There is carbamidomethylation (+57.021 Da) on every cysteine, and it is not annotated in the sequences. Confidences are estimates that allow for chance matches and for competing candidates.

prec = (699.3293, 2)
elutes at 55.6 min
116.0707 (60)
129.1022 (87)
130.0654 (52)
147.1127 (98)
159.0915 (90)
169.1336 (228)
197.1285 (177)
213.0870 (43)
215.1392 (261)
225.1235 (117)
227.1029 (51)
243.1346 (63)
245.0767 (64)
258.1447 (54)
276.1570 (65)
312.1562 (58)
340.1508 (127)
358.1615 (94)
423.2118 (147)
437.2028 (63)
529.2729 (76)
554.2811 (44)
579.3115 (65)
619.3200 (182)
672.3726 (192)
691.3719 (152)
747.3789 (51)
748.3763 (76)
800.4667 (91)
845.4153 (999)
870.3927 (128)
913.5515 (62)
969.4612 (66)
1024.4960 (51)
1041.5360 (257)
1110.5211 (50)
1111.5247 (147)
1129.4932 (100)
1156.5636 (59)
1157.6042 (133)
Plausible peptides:
1. WTSFEAFPQER | probable, 90%
Formula: C65H88N16O19
Calculated mass: 1396.6412 Da
Matched intensity: 5%
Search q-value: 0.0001
From protein: Kelch-like protein 40 (Klhl40, Q9D783)
Protein positions: 537-547
Organism: Mus musculus
Observed mass: 1396.644 Da
Order taken from the database: W1-T2, S3-E5, A6-F7, P8-R11
Ion assignments: 529.2729 -> y4 | 747.3789 -> y6 | 1110.5211 -> y9 | 159.0915 -> imm(W)

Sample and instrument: Taxonomy: Mus musculus. Conditions of this sample: material: primary myoblasts; genotype: floxed control (Tnf flox); time: 2 days differentiation; extract: nuclear protein fraction. Digest: trypsin. Instrument: Orbitrap Exploris 480, HCD.